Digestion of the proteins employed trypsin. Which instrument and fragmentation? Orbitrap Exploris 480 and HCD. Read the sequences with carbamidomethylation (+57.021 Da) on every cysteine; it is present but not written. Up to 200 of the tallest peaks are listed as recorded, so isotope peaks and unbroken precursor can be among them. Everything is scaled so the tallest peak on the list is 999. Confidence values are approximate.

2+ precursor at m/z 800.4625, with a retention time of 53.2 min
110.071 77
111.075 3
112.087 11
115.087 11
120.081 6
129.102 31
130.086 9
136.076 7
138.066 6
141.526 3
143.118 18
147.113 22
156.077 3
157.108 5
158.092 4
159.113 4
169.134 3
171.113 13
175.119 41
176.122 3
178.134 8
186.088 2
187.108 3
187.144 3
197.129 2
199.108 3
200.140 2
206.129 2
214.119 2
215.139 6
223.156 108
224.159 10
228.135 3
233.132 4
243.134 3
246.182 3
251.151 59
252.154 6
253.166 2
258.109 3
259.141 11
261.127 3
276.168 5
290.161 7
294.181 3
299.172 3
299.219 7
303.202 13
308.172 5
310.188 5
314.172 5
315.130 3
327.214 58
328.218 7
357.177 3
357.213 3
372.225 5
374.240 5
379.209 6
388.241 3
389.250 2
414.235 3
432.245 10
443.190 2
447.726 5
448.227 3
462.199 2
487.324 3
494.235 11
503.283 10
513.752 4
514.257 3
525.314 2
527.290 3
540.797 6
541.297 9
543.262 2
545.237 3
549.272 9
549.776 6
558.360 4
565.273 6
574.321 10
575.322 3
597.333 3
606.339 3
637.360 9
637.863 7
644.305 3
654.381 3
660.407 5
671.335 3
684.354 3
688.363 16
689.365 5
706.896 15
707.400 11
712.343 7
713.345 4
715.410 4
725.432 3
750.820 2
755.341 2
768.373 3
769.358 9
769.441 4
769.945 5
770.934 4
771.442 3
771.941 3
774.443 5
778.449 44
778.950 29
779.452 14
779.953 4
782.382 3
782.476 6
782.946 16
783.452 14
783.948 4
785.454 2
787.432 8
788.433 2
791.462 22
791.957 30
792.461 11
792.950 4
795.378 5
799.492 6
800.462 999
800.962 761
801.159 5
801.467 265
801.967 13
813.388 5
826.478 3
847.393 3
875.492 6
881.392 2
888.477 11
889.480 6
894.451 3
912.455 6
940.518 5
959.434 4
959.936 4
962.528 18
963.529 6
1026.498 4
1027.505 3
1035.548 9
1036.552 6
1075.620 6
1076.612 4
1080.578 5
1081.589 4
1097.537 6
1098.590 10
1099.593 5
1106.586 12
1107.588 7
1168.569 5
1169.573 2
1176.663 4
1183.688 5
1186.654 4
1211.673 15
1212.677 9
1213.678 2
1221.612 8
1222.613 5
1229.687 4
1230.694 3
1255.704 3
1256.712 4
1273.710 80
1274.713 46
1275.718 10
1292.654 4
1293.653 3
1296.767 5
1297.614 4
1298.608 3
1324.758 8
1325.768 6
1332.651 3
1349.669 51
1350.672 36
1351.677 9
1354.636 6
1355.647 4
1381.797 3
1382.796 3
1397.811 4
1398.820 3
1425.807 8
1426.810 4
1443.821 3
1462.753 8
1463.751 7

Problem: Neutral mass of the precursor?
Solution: Neutral mass: 1598.910 Da; formula: (m/z − 1.00728) × 2.

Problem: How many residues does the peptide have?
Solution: The peptide is 15 residues long.

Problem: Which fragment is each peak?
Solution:
  112.087 Imm-R-NH3
  143.118 a2
  157.108 y1-H2O
  158.092 y1-NH3
  171.113 b2
  175.119 y1
  176.122 y1 isotope
  259.141 y2-NH3
  276.168 y2
  299.219 a3
  310.188 b3-NH3
  327.214 b3
  328.218 b3 isotope
  372.225 y3-NH3
  389.250 y3
  525.314 b5
  540.797 b11-H2O^2
  597.333 b12-H2O^2
  606.339 b12^2
  637.360 y12^2
  637.863 y12^2 isotope
  660.407 y6
  706.896 y13-NH3^2
  707.400 y13-NH3^2 isotope
  715.410 y13^2
  725.432 b7
  774.443 y7
  791.462 prec-H2O^2
  791.957 prec-H2O^2 isotope
  792.461 prec-H2O^2 2nd isotope
  800.462 prec^2
  800.962 prec^2 isotope
  801.467 prec^2 2nd isotope
  801.967 prec^2 3rd isotope
  826.478 b8
  875.492 y8
  940.518 b9
  962.528 y9
  963.529 y9 isotope
  1075.620 y10
  1080.578 b11-H2O
  1081.589 b11-H2O isotope
  1098.590 b11
  1099.593 b11 isotope
  1176.663 y11
  1211.673 b12
  1212.677 b12 isotope
  1213.678 b12 2nd isotope
  1255.704 y12-H2O
  1256.712 y12-H2O isotope
  1273.710 y12
  1274.713 y12 isotope
  1275.718 y12 2nd isotope
  1296.767 a13
  1324.758 b13
  1325.768 b13 isotope
  1397.811 a14
  1398.820 a14 isotope
  1425.807 b14
  1426.810 b14 isotope

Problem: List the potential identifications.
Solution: GIRPTLSTNGTLITR (confidence 99%)
Probably co-isolated: HIGADAFTVNAAEGVK [z=2] - y1 147.113, y2 246.182, b2 251.151, y3 303.202, b3 308.172, b4 379.209, y4 432.245, b5 494.235, y5 503.283, b6 565.273, y6 574.321, y7 688.363, b7 712.343, y8 787.432, b8 813.388, y9 888.477, b9 912.455, b10 1026.498, y10 1035.548, b11 1097.537, y11 1106.586, b12 1168.569, y12 1221.612, y13 1292.654, b13 1297.614, y14 1349.669, b14 1354.636, y15 1462.753